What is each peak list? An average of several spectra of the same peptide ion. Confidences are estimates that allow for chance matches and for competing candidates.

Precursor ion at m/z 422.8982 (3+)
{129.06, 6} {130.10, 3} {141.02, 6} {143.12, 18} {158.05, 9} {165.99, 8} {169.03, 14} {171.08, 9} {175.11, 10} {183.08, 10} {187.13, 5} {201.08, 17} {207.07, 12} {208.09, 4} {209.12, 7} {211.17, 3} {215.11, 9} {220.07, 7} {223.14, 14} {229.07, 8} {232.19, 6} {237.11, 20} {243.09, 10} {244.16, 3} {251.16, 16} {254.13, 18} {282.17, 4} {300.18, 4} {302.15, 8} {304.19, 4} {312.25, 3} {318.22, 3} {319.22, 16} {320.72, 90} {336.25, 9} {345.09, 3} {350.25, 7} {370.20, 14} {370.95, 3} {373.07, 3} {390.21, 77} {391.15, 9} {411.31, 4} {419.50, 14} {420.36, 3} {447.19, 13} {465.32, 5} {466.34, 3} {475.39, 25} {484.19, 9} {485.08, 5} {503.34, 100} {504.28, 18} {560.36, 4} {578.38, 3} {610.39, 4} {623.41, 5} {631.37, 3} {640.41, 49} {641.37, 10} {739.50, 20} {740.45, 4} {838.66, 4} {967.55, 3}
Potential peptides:
- EGIEVVHLASGR: almost certain
Modifications: none; Share of listed intensity explained: 61%
Peak assignments: 175.11 y1 | 232.19 y2 | 319.22 y3 | 390.21 y4 | 503.34 y5 | 640.41 y6 | 320.72 y6(2+) | 739.50 y7 | 370.20 y7(2+) | 838.66 y8 | 967.55 y9 | 484.19 y9(2+) | 187.13 b2 | 300.18 b3 | 158.05 y1-17 | 302.15 y3-17 | 623.41 y6-17 | 169.03 b2-18 | 282.17 b3-18 | 215.11 y2-17 or b4(2+) | 391.15 y4 13C | 504.28 y5 13C | 641.37 y6 13C | 740.45 y7 13C

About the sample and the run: In terms of species, the sample is from Zea mays. Fragmentation = HCD. Low-resolution MS/MS; allow 0.5 m/z on fragment masses.